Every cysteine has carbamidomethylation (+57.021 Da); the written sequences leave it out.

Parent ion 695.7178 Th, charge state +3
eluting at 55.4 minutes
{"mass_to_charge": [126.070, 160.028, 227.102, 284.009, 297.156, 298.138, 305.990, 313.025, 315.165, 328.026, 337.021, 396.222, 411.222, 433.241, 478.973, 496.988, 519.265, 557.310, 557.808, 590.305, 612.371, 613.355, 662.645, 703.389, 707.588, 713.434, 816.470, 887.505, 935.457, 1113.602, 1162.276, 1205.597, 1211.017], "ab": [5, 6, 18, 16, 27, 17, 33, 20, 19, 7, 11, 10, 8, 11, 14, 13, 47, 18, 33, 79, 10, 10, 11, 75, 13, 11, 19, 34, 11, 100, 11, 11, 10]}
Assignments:
519.265  y4
590.305  y5
703.389  y6
816.470  y7
887.505  y8
1113.602  y10
557.310  y10²⁺
315.165  b3
612.371  b6
297.156  b3-H2O
298.138  b3-NH3
396.222  b4-H2O
227.102  PE internal
411.222  PEAL internal
Peptide: VNTVVVTTSAPEALLASWAR
Reliability: 0.90
Calculated monoisotopic mass: 2084.1266 Da
Precursor mass error: +2.4 ppm
Backbone bonds with an ion: 8 of 19
Protein match: Developmental pluripotency-associated protein 4 (DPPA4, Q7L190)
Position in protein: 189-208
Taxon: Homo sapiens

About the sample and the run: Taxon: Homo sapiens. Fragmented by HCD.